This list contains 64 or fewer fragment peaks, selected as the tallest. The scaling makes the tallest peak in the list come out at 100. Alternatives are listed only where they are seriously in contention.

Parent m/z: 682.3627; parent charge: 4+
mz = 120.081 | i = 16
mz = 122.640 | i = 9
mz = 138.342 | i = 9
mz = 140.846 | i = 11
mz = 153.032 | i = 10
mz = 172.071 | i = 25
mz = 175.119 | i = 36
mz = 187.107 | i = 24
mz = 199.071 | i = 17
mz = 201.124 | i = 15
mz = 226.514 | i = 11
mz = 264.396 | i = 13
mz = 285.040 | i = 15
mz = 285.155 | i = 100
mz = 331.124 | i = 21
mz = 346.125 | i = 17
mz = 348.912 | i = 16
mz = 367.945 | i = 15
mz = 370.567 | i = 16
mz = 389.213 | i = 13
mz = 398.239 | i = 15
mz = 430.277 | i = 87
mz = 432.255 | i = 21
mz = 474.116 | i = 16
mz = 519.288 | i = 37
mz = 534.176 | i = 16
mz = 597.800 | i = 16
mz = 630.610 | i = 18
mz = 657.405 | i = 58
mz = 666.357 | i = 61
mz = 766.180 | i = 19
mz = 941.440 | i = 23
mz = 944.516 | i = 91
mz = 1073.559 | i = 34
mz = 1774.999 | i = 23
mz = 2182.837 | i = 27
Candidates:
1. NGIIGALTEDLIDTNLESAENIAALR 90%
Molecular formula: C116H196N32O43; Share of listed intensity explained: 50%; From protein: Pyrophosphate--fructose 6-phosphate 1-phosphotransferase (pfp, A0A2K8U3A9); Residues: 44-69; Taxon: Candidatus Thiodictyon
Interpreted peaks:
| m/z | ion |
|---|---|
| 172.071 | b2 |
| 175.119 | y1 |
| 285.155 | b3 |
| 331.124 | int(DTN) |
| 346.125 | int(TED) |
| 398.239 | b4 |
| 430.277 | y4 |
| 657.405 | y6 |
| 944.516 | y9 |
| 1073.559 | y10 |

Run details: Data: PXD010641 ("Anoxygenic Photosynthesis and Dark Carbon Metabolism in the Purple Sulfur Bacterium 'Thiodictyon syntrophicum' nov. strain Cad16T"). The sample comes from Candidatus Thiodictyon syntrophicum str. Cad16. Sample details: strain: Cad16T; genome: GCA_002813775.1; material: cells from in situ dialysis bag culture; medium: autotrophic Pfennig's medium II; setting: Lake Cadagno chemocline, in situ. Peptides were produced with trypsin as the protease. Precursors were fragmented using HCD; instrument: Q Exactive.